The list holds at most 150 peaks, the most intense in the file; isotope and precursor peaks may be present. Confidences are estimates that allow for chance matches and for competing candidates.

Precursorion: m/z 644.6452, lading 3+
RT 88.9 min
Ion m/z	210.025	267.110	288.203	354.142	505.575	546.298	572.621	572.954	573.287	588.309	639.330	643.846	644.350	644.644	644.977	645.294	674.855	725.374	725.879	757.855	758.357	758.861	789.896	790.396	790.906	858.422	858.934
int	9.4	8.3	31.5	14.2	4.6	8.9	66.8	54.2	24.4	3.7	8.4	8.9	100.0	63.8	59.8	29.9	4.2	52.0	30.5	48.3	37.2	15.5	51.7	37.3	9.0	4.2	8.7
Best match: SEHETAGEGRFNSIEIR
Confidence: 0.90
Calculated monoisotopic mass: 1930.9133 Da; Precursor mass error: +0.2 ppm; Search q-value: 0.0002; Organism: Pseudomonas putida; Order not shown by the fragments: S1-E2, G7-E8, G9-E15, I16-R17
Interpreted peaks: 267.110: EH internal, 288.203: y2+, 354.142: b3+, 546.298: y9++, 572.621: y15+++, 572.954: y15+++ isotope, 573.287: y15+++ 2nd isotope, 639.330: y11++, 644.644: p+++, 644.977: p+++ isotope, 674.855: y12++, 725.374: y13++, 725.879: y13++ isotope, 789.896: y14++, 790.396: y14++ isotope, 858.422: y15++

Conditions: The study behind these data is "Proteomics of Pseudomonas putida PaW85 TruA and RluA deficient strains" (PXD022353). The specimen is from Pseudomonas putida KT2440. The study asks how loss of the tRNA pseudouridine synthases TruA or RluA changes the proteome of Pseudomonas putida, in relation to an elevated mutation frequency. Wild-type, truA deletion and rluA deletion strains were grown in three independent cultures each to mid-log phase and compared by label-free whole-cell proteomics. Conditions of this sample: strain: PaW85 (KT2440 isogenic); material: whole cells; genotype: truA deletion; medium: M9 glucose + casamino acids; time: mid-log phase. Proteolysis: trypsin. Acquired on LTQ Orbitrap XL.